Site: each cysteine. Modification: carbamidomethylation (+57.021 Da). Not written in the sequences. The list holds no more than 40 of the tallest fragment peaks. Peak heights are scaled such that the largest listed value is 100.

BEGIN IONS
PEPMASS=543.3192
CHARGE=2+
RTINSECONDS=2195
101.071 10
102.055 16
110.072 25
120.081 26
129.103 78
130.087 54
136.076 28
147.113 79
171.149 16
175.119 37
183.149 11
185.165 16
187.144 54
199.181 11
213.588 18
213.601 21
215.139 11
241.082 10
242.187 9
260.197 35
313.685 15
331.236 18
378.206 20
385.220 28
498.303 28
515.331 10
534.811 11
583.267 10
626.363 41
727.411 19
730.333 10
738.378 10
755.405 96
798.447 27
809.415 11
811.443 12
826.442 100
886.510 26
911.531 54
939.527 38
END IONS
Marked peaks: 147.113 = y(1)+, 260.197 = y(2)+, 331.236 = y(3)+, 385.220 = b(3)+, 498.303 = b(4)+, 626.363 = b(5)+, 313.685 = b(5)++, 755.405 = b(6)+, 378.206 = b(6)++, 826.442 = b(7)+, 939.527 = b(8)+, 129.103 = y(1)-H2O+, 130.087 = y(1)-NH3+, 242.187 = y(2)-H2O+, 738.378 = b(6)-NH3+, 809.415 = b(7)-NH3+, 727.411 = a(6)+, 798.447 = a(7)+, 911.531 = a(8)+, 534.811 = prec-NH3++, 101.071 = imm. Q, 102.055 = imm. E
First choice: RLDIQEALK [99%]
Mods: none
Theoretical neutral mass: 1084.6241 Da
Precursor mass error: -0.2 ppm
Backbone bonds with an ion: 6 of 8
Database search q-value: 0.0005
Stretches of unproven order: R1-D3

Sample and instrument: The protease used was trypsin. Fragmentation was carried out by HCD.